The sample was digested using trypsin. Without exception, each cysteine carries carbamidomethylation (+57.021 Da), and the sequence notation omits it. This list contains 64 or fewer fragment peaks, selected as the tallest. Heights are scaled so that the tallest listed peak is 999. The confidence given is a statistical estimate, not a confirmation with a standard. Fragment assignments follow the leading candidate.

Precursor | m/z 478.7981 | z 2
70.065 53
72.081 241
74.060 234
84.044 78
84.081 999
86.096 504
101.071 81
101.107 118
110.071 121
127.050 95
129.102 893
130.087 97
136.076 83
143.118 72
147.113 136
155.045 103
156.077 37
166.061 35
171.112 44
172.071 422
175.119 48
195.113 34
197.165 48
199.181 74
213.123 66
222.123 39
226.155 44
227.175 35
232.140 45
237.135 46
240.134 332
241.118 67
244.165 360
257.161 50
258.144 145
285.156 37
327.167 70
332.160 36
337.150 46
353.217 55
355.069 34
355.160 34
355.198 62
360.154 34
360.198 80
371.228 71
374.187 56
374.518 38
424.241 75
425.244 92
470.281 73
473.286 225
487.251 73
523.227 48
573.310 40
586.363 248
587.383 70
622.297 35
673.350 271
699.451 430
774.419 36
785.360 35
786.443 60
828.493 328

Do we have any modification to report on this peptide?
Negative.

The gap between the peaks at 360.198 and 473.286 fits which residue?
Gap 113.088: leucine or isoleucine (L/I), residue mass 113.084.

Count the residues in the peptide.
Peptide length = 8 residues.

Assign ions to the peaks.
{"Imm-E-18": 84.044, "Imm-K-17": 84.081, "Imm-L/I": 86.096, "Imm-Q": 101.071, "a1": 101.107, "y1": 175.119, "y2": 232.140, "b2-18": 240.134, "b2-17": 241.118, "b2": 258.144, "b3-18": 353.217, "y3": 360.198, "b3": 371.228, "precursor-17^2+": 470.281, "y4": 473.286, "y5": 586.363, "y6": 699.451, "y7": 828.493}

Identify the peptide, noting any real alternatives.
#1 KEIILQGR (prob. 0.99)

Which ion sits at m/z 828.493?
Peak at m/z 828.493, assigned y7: the last 7 residues (EIILQGR), charge 1+.

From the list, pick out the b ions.
b2 and b3.

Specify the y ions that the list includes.
y1, y2, y3, y4, y5, y6 and y7.